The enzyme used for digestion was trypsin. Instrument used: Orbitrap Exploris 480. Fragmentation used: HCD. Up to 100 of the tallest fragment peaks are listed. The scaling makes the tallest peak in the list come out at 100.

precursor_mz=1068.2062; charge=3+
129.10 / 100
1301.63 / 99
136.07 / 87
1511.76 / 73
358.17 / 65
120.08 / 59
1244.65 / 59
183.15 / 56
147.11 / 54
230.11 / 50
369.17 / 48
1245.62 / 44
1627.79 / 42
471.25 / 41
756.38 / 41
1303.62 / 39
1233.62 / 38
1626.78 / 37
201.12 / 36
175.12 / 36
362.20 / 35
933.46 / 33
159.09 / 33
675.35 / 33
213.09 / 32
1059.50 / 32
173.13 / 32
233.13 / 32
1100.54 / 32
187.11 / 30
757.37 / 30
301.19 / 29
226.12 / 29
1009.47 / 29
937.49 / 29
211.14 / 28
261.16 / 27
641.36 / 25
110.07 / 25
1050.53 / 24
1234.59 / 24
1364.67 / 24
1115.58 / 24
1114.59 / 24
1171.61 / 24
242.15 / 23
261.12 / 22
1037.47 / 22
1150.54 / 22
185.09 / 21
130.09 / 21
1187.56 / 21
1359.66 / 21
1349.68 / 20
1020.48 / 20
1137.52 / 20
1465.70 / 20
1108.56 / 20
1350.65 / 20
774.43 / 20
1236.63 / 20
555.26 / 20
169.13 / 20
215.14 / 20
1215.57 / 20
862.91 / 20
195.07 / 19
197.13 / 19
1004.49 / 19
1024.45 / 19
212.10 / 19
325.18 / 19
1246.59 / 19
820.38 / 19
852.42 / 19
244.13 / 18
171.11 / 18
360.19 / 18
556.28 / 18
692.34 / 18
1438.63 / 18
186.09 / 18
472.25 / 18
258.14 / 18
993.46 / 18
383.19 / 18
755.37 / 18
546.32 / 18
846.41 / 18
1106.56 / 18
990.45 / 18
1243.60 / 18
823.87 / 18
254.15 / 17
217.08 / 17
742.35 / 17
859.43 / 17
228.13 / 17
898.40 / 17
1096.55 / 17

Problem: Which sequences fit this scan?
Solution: TQQIVAYESGLADTVDPLGGSYYVEALTNK
Assignment confidence: probable, 90%

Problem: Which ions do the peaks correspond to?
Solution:
y1	147.11
y2	261.16
y3	362.20
y5	546.32
y6	675.35
y7	774.43
y8	937.49
y9	1100.54
y12	1301.63
y14	1511.76
y14 2+	756.38
y15	1626.78
b2	230.11
b3	358.17
b4	471.25
b6	641.36
b8	933.46
b9	1020.48
y1-H2O	129.10
y1-NH3	130.09
y2-NH3	244.13
b2-H2O	212.10
b2-NH3	213.09
b10-H2O	1059.50
b12-H2O	1243.60
b13-NH3	1359.66
LGG internal	228.13
GLA internal	242.15
SGL internal	258.14
PLGG internal	325.18
DPLG internal	383.19
Y immonium	136.07
y15 13C	1627.79

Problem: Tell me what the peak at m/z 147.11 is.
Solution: That peak, m/z 147.11, is y1: the last residue (K), charge 1+.

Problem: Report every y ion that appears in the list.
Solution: y1, y2, y3, y5, y6, y7, y8, y9, y12, y14 and y15.

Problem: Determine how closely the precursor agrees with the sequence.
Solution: m/z (calc) = 1068.1979; error = +7.8 ppm.